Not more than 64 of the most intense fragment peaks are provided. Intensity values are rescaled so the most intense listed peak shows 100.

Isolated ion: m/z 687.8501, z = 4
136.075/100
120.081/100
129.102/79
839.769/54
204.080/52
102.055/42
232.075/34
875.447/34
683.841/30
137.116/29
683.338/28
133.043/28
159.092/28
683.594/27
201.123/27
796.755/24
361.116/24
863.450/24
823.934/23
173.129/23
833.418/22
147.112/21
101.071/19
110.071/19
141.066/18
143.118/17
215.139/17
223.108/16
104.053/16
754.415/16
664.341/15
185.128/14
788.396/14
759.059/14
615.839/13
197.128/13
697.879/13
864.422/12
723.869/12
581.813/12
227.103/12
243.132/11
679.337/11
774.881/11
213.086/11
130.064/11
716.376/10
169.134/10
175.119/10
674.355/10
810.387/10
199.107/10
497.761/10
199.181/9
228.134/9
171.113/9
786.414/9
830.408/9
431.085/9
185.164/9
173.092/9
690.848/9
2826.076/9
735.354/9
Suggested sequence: C[Carbamidomethyl]AELEEELKTVTN[Deamidated]NLKSLEAQAEK (leaning); alternatively C[Carbamidomethyl]AELEEELKTVTNN[Deamidated]LKSLEAQAEK (doubtful)
Organism: Homo sapiens; Neutral mass: 2747.371 Da
Fragment matches under the best match: y1-H2O = 129.102 | y22 3+ = 839.769 | a2 = 204.080 | Imm-E = 102.055 | b2 = 232.075 | y8 = 875.447 | prec-NH3 4+ isotope = 683.841 | prec-H2O 4+ = 683.338 | a1 = 133.043 | prec-NH3 4+ = 683.594 | y21 3+ = 796.755 | b3 = 361.116 | y23 3+ = 863.450 | y15 2+ = 823.934 | y1 = 147.112 | Imm-Q = 101.071 | y12-H2O 2+ = 664.341 | y20 3+ = 759.059 | y11 2+ = 615.839 | y13 2+ = 723.869

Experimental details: Sample from Homo sapiens. Recorded for this sample: material: prostate tissue (FFPE radical prostatectomy); extract: whole cell protein extract, SAX fractionated; method: Super-SILAC spike-in reference, Q Exactive. Digest: trypsin. Fragmentation was done with HCD.